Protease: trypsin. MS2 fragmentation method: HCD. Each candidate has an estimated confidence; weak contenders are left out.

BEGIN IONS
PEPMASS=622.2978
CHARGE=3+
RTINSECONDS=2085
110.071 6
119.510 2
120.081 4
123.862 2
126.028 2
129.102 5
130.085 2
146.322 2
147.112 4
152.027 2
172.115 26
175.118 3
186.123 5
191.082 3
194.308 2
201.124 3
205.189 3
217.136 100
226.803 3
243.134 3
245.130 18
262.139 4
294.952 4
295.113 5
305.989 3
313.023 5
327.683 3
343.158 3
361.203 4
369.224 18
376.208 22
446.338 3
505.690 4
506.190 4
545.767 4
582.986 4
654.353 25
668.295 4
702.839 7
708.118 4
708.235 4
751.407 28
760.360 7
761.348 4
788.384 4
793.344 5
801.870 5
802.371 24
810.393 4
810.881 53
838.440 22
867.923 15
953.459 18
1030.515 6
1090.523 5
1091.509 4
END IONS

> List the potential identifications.
MITN[Deamidated]SLNHDSPPSTPPR [90%] or MITNSLN[Deamidated]HDSPPSTPPR [5%]
Localization is not certain.

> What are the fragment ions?
| m/z | ion |
|---|---|
| 110.071 | Imm-H |
| 175.118 | y1 |
| 201.124 | int(SL) |
| 217.136 | a2 |
| 245.130 | b2 |
| 327.683 | y6 2+ |
| 369.224 | y3 |
| 376.208 | y7 2+ |
| 545.767 | y10 2+ |
| 654.353 | y6 |
| 702.839 | y13 2+ |
| 751.407 | y7 |
| 760.360 | y14 2+ |
| 801.870 | y15-H2O 2+ |
| 802.371 | y15-NH3 2+ |
| 810.881 | y15 2+ |
| 838.440 | y8 |
| 953.459 | y9 |
| 1090.523 | y10 |